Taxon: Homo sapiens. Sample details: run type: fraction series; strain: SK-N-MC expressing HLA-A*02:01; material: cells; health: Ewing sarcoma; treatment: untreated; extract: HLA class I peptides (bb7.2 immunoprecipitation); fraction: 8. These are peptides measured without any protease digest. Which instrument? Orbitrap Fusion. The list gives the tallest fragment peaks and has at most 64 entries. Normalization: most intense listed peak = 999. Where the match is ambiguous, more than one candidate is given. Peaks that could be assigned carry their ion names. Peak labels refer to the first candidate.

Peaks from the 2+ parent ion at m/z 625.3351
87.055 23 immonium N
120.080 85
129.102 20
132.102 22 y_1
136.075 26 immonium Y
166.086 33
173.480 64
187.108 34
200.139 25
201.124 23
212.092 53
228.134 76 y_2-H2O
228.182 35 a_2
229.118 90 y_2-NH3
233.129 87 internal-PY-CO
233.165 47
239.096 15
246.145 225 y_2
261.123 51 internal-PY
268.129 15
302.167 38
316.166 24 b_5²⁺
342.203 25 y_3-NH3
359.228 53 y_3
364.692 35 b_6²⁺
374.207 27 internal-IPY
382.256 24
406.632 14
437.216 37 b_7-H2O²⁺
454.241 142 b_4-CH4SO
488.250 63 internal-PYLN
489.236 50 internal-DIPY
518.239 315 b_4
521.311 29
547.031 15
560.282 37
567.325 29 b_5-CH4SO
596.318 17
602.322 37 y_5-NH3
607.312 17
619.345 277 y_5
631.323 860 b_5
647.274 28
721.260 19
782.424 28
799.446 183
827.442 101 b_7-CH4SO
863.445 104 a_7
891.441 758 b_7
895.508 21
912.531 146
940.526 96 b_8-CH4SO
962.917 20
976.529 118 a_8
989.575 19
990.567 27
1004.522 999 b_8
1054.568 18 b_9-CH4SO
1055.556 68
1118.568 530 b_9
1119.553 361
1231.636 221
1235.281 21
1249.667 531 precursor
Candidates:
1. RVM(+15.99)DIPYLNL	0.99
Monoisotopic mass: 1248.6536 Da
Mass error: +1.6 ppm
Share of listed intensity explained: 77%
Protein: Poly(A)-specific ribonuclease PARN (PARN, O95453)
Protein positions: 426-435
Order taken from the database: R1-D4